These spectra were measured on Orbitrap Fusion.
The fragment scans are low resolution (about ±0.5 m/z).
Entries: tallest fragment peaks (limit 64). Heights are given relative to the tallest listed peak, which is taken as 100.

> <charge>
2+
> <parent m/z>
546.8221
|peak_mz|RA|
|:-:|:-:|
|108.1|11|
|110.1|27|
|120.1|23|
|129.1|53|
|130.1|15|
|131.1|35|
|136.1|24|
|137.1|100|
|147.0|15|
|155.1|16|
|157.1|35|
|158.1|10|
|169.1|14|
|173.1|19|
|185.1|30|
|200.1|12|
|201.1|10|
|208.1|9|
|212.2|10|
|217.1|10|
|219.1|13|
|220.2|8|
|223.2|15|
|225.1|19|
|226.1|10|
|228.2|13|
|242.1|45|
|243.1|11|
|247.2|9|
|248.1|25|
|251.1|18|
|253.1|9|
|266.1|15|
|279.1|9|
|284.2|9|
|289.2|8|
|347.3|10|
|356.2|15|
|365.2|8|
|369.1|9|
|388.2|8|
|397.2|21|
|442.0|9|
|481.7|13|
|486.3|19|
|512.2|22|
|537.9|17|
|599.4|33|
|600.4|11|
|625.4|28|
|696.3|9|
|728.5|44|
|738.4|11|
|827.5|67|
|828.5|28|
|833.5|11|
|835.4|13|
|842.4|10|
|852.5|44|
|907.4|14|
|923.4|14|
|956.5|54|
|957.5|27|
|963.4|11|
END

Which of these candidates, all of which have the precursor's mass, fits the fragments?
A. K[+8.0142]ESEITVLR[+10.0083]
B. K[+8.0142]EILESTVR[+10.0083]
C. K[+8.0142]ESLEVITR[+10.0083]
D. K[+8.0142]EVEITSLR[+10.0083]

D - K[+8.0142]EVEITSLR[+10.0083]. Totals of matched b and y ions: 6 for A, 6 for B, 5 for C and 9 for D.

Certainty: near certain, 99%
Labelled peaks: 185.1 y1, 486.3 y4, 599.4 y5, 728.5 y6, 827.5 y7, 956.5 y8, 266.1 b2, 365.2 b3, 248.1 b2-H2O, 347.3 b3-H2O, 537.9 parent-H2O^2+, 600.4 y5 isotope, 828.5 y7 isotope, 957.5 y8 isotope